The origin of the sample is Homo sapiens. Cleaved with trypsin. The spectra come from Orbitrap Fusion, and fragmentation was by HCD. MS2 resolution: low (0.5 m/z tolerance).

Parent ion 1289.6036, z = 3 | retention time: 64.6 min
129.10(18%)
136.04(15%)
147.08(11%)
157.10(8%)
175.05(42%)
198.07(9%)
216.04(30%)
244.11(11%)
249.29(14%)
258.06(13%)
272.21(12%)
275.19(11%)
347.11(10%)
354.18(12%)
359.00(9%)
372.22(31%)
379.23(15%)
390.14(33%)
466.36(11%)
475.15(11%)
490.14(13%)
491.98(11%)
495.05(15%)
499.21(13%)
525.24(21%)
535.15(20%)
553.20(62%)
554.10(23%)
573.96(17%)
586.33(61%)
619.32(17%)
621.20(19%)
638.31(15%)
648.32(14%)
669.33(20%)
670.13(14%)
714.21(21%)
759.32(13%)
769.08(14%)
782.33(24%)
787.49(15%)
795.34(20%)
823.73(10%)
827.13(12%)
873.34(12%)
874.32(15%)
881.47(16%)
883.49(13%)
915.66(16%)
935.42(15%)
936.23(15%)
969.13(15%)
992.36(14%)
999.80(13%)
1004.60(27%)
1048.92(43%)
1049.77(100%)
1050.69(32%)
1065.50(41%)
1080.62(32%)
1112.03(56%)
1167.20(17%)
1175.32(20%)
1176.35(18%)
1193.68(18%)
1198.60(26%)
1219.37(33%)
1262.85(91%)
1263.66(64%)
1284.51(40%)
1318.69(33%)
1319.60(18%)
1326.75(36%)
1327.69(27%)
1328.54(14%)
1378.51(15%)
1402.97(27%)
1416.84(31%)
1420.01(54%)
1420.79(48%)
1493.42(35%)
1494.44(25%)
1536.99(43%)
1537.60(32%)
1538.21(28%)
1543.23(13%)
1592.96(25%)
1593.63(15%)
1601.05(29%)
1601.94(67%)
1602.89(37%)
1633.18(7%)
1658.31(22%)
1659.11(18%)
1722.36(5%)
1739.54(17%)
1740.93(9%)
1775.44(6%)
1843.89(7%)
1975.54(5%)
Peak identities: y23^2+ at 1262.85, b5 at 553.20, b19^2+ or y20^2+ at 1112.03, y25^2+ at 1420.01, y27^2+ at 1536.99, b2 at 175.05, y10 at 1065.50, y24^2+ at 1326.75, y26^2+ at 1493.42, b4 at 390.14, y22^2+ at 1219.37, b4-H2O at 372.22, y28^2+ at 1601.05, b10-NH3 or b32^3+ at 1198.60, y7 at 782.33, b5 isotope at 554.10, a5 at 525.24, y6 at 669.33, b7 at 795.34, b5-H2O at 535.15, y1-H2O at 129.10, y11 at 1193.68, y30^2+ at 1739.54, y8 at 881.47, y4 at 495.05, y14^2+ at 787.49, a6 at 638.31, immonium Y at 136.04, b6-H2O at 648.32, b27^2+ at 1543.23, y2-NH3 at 258.06, y16^2+ at 873.34, y2 at 275.19, y1 at 147.08, b3-H2O at 244.11, b2-H2O at 157.10, b16-NH3 at 1843.89
Rank 1: SSSQYIESFWQSSQSQNFTAHDKQPSVLSSGYQK [near certain, 99%]
Calculated mass: 3865.7820 Da; Mass error: +1.8 ppm; Bonds covered: 20 of 33; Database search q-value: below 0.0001; Protein match: Torsin-1A-interacting protein 1 (TOR1AIP1, Q5JTV8); Measured neutral mass: 3865.789 Da